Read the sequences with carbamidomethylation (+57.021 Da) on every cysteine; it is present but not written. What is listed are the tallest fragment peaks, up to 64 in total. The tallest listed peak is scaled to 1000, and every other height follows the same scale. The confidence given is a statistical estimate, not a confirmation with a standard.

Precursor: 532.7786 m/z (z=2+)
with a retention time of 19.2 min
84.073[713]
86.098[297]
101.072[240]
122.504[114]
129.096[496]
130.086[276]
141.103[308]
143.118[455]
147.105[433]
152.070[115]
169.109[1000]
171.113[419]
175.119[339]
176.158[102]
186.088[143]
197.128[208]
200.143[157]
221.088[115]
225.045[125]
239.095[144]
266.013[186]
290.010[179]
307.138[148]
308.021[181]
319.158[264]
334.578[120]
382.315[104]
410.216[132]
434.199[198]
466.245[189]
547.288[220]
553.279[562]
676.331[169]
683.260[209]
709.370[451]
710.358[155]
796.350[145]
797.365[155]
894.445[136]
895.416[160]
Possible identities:
#1 VAGQGVSGAYR [99%]
Chemical formula: C45H73N15O15 | Calculated monoisotopic mass: 1063.5411 Da | Mass error: +1.5 ppm | Share of listed intensity explained: 32% | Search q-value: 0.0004 | Protein: Alpha-galactosylglucosyldiacylglycerol synthase (cpoA, Q8DPV9) | Residues: 44-54 | Taxon: Streptococcus pneumoniae | Observed mass: 1063.543 Da | Order taken from the database: V1-A2, G3-Q4, G5-V6, G8-Y10
Ion assignments: 101.072 (imm Q), 143.118 (a2), 171.113 (b2), 175.119 (y1), 200.143 (a3), 410.216 (y8-H2O^2+), 466.245 (y4), 553.279 (y5), 709.370 (y7), 710.358 (b9-NH3), 894.445 (y9)

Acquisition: The study covers Streptococcus pneumoniae TIGR4 and Streptococcus pneumoniae D39. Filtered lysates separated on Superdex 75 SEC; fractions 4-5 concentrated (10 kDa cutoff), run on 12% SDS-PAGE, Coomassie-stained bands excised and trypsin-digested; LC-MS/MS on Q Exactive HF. Recorded for this sample: strain: TIGR4; genotype: wild type; material: cell lysate; extract: size-exclusion fractions 4-5, >10 kDa, SDS-PAGE band. Digestion of the proteins employed trypsin. What were the spectra measured on? Q Exactive HF.